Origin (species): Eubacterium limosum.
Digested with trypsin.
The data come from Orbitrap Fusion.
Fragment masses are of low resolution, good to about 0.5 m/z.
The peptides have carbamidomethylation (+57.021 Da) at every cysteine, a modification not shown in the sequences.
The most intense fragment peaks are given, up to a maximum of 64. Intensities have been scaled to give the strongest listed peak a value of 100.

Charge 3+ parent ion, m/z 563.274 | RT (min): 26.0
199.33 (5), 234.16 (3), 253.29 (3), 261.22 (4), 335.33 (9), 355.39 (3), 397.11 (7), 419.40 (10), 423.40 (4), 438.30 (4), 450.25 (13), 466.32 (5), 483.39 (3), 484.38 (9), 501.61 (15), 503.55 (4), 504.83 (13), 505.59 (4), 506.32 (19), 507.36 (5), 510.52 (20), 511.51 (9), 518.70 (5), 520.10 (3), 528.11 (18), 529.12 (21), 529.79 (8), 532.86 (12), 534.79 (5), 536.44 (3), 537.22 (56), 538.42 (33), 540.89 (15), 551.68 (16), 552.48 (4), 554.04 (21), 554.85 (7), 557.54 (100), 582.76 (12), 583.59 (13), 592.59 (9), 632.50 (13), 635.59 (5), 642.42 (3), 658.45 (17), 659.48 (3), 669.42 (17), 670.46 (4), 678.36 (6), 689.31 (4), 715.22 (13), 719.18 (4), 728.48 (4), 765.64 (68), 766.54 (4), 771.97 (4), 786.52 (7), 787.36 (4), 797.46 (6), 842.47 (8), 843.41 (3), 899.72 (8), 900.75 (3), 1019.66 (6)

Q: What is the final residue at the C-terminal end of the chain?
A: Lysine (K)

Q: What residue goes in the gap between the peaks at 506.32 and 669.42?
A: Delta = 163.10; match: tyrosine (Y) (residue mass 163.06).

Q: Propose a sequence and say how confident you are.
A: SATIFHAYGAYSGQSK
Certainty: very high, 99%
Other candidates: n/a

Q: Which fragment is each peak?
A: 234.16 is y2, 335.33 is y6^2, 419.40 is y4, 501.61 is b10-H2O^2, 506.32 is y5, 507.36 is y5+i, 510.52 is b10^2, 557.54 is parent-H2O^3, 582.76 is b11-H2O^2, 635.59 is b12^2, 658.45 is y12^2, 669.42 is y6, 670.46 is y6+i, 715.22 is y13^2, 728.48 is b7, 765.64 is y14^2, 797.46 is y8, 1019.66 is b10